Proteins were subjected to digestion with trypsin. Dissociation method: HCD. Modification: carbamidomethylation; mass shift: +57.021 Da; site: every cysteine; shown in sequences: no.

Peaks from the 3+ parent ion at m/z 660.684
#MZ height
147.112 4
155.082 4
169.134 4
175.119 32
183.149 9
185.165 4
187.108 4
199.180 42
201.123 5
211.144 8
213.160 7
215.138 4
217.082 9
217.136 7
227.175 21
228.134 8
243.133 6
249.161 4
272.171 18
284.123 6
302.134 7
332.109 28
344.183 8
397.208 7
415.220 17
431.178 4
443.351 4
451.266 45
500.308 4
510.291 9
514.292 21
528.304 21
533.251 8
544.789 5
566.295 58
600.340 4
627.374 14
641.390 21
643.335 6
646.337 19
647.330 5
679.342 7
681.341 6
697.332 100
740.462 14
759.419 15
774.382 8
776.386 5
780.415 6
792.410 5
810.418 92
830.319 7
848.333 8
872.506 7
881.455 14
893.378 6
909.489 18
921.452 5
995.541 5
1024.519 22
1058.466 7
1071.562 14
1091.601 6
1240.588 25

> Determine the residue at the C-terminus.
It is arginine (R).

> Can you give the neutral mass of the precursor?
Taking the proton mass 1.00728 off the m/z and then multiplying by 3 gives 1979.030 Da.

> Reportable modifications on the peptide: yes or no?
Nope.

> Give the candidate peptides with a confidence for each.
1. LIATELVSEDVLMDYIR	near certain, 99%

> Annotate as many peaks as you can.
175.12 is y1; 451.27 is y3; 566.30 is y4; 697.33 is y5; 810.42 is y6; 909.49 is y7; 1024.52 is y8; 1240.59 is y10; 227.18 is b2; 528.30 is b5; 641.39 is b6; 740.46 is b7; 1071.56 is b10; 792.41 is y6-18; 510.29 is b5-18; 199.18 is a2; 500.31 is a5; 185.17 is internal LV-28; 187.11 is internal VS; 213.16 is internal LV; 215.14 is internal EL-28; 217.08 is internal SE; 243.13 is internal EL; 284.12 is internal ATE-18; 302.13 is internal ATE; 332.11 is internal SED; 344.18 is internal TEL; 415.22 is internal IATE; 431.18 is internal VSED

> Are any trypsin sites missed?
No missed sites.